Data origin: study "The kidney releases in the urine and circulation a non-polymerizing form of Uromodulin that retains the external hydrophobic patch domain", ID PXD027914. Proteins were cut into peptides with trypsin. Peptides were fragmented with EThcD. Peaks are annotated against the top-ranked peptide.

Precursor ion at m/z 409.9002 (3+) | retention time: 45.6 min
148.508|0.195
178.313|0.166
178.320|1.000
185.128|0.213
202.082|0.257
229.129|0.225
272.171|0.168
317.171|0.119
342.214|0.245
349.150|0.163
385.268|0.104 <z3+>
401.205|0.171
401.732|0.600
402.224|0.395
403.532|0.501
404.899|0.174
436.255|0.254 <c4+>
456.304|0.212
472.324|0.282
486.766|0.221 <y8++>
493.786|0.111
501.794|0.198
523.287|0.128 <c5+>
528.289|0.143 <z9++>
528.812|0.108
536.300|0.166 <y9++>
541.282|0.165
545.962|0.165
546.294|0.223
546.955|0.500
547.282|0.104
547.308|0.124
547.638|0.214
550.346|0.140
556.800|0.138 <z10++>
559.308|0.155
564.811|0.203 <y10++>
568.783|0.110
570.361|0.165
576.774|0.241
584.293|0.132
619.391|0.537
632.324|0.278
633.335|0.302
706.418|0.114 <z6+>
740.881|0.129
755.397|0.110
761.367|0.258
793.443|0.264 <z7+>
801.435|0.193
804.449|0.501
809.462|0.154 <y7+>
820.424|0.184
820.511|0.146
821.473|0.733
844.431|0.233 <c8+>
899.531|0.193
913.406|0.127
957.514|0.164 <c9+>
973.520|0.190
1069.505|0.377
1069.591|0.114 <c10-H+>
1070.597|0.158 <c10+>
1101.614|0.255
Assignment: VGVYSSPHLLR (almost certain)
Mass error: +1.3 ppm; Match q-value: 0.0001